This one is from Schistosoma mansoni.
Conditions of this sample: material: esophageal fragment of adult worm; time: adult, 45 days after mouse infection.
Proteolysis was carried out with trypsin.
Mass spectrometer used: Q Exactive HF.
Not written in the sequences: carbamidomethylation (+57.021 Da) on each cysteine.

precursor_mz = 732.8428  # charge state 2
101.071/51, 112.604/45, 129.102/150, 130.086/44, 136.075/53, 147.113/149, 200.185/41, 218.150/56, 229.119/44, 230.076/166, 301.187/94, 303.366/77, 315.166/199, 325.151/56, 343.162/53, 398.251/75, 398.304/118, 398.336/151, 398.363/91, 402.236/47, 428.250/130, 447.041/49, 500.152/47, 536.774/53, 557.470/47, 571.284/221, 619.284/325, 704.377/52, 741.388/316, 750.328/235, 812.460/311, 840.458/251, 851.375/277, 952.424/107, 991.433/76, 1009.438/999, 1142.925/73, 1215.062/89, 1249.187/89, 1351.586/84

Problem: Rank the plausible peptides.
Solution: LN[Deamidated]GGLGTTMGCTGPK - 0.99

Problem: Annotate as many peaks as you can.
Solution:
ion	m/z
y1	147.113
y3	301.187
y4	402.236
y6	619.284
y7	750.328
y8	851.375
y9	952.424
y10	1009.438
y14	1351.586
b2	229.119
b4	343.162
y1-18	129.102
y1-17	130.086
y10-18	991.433
b4-18	325.151
a4	315.166
internal N[Deamidated]GG	230.076

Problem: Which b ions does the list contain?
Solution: b2 and b4.

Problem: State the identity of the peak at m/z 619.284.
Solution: mz=619.284; ion=y6; description=the last 6 residues (GCTGPK), charge 1+

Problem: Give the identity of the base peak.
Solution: m/z 1009.438 corresponds to y10, i.e. the last 10 residues (GTTMGCTGPK), charge 1+.

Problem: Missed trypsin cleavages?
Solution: Zero missed sites.